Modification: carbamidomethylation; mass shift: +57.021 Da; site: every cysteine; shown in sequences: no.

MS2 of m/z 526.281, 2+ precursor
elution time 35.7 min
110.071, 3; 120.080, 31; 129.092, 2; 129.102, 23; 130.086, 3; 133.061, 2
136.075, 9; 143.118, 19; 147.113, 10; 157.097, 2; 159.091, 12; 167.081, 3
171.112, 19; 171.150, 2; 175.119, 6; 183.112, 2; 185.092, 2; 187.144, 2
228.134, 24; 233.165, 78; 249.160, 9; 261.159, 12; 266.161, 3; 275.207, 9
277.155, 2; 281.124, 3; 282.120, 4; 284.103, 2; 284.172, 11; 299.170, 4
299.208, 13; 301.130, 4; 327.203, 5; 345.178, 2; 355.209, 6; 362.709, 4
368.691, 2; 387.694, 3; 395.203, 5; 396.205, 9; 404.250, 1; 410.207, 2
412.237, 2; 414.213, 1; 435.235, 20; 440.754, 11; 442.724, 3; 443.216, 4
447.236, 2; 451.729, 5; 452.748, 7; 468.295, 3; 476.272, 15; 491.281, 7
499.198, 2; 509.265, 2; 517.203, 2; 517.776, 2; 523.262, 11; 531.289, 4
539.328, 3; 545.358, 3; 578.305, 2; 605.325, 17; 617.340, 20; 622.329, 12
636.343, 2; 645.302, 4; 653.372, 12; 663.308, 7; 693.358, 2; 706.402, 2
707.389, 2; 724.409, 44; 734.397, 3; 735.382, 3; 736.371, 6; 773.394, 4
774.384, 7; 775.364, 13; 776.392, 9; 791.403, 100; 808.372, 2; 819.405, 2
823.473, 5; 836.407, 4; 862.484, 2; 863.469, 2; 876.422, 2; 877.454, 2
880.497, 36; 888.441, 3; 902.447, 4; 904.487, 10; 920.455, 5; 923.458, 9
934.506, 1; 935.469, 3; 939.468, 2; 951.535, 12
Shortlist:
1. FIWNSEKK (prob. 99%)
Intensity explained: 41%; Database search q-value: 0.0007; From protein: Sodium/potassium-transporting ATPase subunit beta-1 (ATP1B1, P05026); Residues: 15-22; Protein's organism: Homo sapiens; Precursor neutral mass: 1050.547 Da; Order taken from the database: none
Ions assigned: y6 791.403; a2 233.165; imm F 120.080; y1-H2O 129.102; y5 605.325; imm W 159.091; b2 261.159; y7 904.487; y1 147.113; y6^2 396.205; y2 275.207; y6-NH3 774.384; y4 491.281; y7^2 452.748; y6-H2O 773.394; y6-NH3^2 387.694; y1-NH3 130.086; int(WNSE) 517.203; int(SEK) 345.178; b3 447.236; y3 404.250; int(IWN) 414.213

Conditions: Species of origin: Homo sapiens. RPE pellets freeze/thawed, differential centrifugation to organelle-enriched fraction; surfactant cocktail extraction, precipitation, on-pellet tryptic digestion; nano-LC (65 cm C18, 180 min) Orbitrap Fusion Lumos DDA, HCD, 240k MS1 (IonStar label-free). Experimental condition: material: retinal pigment epithelium, organelle-enriched fraction; clinical group: no AMD (Minnesota Grading System stage 1). The peptides result from digestion with trypsin. What were the spectra measured on? Orbitrap Fusion Lumos.